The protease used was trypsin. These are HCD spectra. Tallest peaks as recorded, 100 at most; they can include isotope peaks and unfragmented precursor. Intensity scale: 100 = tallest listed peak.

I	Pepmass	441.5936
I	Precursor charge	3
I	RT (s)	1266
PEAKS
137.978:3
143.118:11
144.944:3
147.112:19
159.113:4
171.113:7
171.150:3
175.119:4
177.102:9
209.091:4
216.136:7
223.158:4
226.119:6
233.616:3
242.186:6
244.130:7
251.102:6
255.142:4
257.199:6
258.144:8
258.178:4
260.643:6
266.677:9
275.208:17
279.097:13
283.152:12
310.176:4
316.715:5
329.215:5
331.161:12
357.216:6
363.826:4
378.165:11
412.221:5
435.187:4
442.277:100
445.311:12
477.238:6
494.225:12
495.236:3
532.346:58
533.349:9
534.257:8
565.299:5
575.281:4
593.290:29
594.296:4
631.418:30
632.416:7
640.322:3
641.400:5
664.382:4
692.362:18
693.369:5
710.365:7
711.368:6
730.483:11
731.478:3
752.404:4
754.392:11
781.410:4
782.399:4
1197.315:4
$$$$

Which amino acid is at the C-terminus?
Lysine, written K.

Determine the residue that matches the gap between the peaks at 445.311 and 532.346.
The match is serine (S): gap 87.035, residue mass 87.032.

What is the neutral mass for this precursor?
1321.759 Da; that is (m/z − 1.00728) times 3.

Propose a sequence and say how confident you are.
* SKDYVVVSGLKK (confidence 0.99)

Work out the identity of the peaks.
143.118 internal GL-CO; 147.112 y1; 171.113 internal GL; 216.136 b2; 223.158 y4++; 242.186 internal LK; 244.130 internal KD; 251.102 internal DY-CO; 257.199 y2-H2O; 258.144 internal SGL; 258.178 y2-NH3; 266.677 y5++; 275.208 y2; 279.097 internal DY; 331.161 b3; 357.216 internal VSGL; 378.165 internal DYV; 445.311 y4; 477.238 internal DYVV; 494.225 b4; 532.346 y5; 533.349 y5 13C; 565.299 a5; 575.281 b5-H2O; 593.290 b5; 594.296 b5 13C; 631.418 y6; 632.416 y6 13C; 692.362 b6; 693.369 b6 13C; 730.483 y7

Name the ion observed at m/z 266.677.
The peak at m/z 266.677 belongs to y5++, i.e. the last 5 residues (SGLKK), charge 2+.

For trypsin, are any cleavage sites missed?
2: after K2 and K11.